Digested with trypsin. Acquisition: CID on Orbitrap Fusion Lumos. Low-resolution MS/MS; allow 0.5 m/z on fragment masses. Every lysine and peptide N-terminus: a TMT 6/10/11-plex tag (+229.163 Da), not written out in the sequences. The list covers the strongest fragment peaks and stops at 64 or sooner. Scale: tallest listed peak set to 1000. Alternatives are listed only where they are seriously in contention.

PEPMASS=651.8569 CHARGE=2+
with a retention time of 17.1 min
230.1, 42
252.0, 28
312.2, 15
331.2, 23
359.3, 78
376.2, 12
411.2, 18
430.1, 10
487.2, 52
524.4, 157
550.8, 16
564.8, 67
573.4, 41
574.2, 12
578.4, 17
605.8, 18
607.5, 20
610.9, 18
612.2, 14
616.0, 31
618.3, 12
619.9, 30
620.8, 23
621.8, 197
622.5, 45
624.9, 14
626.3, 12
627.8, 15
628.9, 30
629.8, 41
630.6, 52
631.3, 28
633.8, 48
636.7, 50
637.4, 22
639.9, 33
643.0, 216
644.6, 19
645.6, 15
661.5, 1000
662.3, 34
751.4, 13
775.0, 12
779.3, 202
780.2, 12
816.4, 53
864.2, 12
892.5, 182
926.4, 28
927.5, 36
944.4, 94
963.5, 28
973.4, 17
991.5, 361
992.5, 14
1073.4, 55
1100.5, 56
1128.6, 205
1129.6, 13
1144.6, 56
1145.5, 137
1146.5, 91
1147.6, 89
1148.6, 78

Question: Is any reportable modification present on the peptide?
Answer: Negative.

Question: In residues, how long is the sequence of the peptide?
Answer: 8 residues in total.

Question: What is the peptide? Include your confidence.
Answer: EQYELVHR
Match confidence: 0.99

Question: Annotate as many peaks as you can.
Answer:
mz,ion
411.2,y3
524.4,y4
816.4,y6
944.4,y7
359.3,b1
487.2,b2
779.3,b4
892.5,b5
991.5,b6
1128.6,b7
926.4,y7-H2O
927.5,y7-NH3
331.2,a1
622.5,a3
963.5,a6
1100.5,a7
643.0,p-H2O++
780.2,b4 isotope
992.5,b6 isotope
1129.6,b7 isotope

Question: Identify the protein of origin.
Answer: Tyrosine-protein phosphatase non-receptor type 12 (PTPN12, Q05209), residues 281 to 288.

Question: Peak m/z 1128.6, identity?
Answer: The m/z 1128.6 peak is b7, meaning the first 7 residues (EQYELVH), charge 1+.

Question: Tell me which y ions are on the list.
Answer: y3, y4, y6 and y7.

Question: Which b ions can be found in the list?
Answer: b1, b2, b4, b5, b6 and b7.